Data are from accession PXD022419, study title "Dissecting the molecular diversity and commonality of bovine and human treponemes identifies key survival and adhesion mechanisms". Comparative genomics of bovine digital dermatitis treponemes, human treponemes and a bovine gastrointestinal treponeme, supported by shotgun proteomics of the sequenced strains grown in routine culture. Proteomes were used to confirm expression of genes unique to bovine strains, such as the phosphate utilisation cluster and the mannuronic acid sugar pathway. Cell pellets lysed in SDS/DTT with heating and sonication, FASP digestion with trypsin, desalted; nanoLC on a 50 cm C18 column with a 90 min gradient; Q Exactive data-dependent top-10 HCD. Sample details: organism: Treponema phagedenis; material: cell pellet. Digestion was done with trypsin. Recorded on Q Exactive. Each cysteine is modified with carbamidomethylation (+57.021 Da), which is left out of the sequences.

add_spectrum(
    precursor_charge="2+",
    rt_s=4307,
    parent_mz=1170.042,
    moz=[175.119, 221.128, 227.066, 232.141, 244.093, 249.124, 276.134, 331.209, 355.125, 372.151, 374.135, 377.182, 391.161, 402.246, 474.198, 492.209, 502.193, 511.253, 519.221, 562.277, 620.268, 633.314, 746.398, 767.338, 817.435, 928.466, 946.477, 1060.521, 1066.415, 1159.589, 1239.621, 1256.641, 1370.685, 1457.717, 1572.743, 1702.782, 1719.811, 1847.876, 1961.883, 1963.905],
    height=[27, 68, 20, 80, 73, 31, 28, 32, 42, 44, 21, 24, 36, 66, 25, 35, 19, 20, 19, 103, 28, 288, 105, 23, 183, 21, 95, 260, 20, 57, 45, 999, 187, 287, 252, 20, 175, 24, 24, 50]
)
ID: TFQDQFDSNPVNEAIACAVGR (0.99)
Mods: only the fixed ones
Elemental formula: C99H151N29O35S
Monoisotopic mass: 2338.0648 Da
Bond coverage: 19 of 20
Interpreted peaks: 1256.641 (y12), 633.314 (y6), 1457.717 (y14), 1060.521 (y10), 1572.743 (y15), 1370.685 (y13), 817.435 (y8), 1719.811 (y16), 746.398 (y7), 562.277 (y5), 946.477 (y9), 232.141 (y2), 244.093 (int(QD)), 221.128 (a2), 402.246 (y4), 1159.589 (y11), 1239.621 (y12-NH3), 372.151 (int(QDQ)), 391.161 (int(FQD)), 492.209 (b4), 331.209 (y3), 249.124 (b2), 276.134 (int(FQ)), 620.268 (b5), 175.119 (y1), 474.198 (b4-H2O), 377.182 (b3), 1847.876 (y17), 767.338 (b6), 928.466 (y9-H2O), 1702.782 (y16-NH3), 1066.415 (b9-NH3), 511.253 (int(PVNEA)), 519.221 (int(FQDQ))